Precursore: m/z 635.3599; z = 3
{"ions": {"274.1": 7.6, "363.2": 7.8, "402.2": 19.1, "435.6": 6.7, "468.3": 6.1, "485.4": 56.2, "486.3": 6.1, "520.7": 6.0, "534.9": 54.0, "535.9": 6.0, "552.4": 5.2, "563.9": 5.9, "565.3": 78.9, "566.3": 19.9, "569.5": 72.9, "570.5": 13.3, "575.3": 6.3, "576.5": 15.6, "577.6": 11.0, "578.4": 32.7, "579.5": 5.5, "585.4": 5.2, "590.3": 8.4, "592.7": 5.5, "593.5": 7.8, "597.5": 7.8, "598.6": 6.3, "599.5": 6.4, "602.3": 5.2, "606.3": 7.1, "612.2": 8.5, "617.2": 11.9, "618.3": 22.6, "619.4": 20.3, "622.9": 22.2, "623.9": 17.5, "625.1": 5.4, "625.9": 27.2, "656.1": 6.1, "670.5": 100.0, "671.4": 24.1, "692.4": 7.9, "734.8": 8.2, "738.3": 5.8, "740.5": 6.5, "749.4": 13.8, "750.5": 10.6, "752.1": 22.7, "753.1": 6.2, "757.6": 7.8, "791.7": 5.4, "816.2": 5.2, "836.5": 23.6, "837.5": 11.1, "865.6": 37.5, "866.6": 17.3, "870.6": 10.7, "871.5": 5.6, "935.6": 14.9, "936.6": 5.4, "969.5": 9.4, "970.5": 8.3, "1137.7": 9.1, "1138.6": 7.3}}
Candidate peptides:
- MK(ac)VAK(ac)DLVVSLAYQVR (more likely than not, 80%)
- (ac)-MKVAK(ac)DLVVSLAYQVR (less likely, 10%)
- (ac)-MK(ac)VAKDLVVSLAYQVR (less likely, 10%)
Annotation (top candidate):
y_3	402.2
y_4	565.3
y_6	749.4
y_7	836.5
y_8	935.6
y_8++	468.3
b_7	870.6
b_8	969.5
b_8++	485.4
b_9++	534.9
b_10++	578.4
b_12++	670.5
b_13++	752.1
b_14++	816.2
b_15++	865.6
y_5-H2O	618.3
y_11-H2O++	622.9
b_10-H2O++	569.5
b_11-H2O++	625.9
y_4 isotope	566.3
y_7 isotope	837.5
b_7 isotope	871.5
y_8 isotope	936.6

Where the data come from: Enzyme: trypsin. Spectra from LTQ Orbitrap Elite, fragmentation method CID. Fragments were measured at unit resolution, so match them within 0.5 m/z.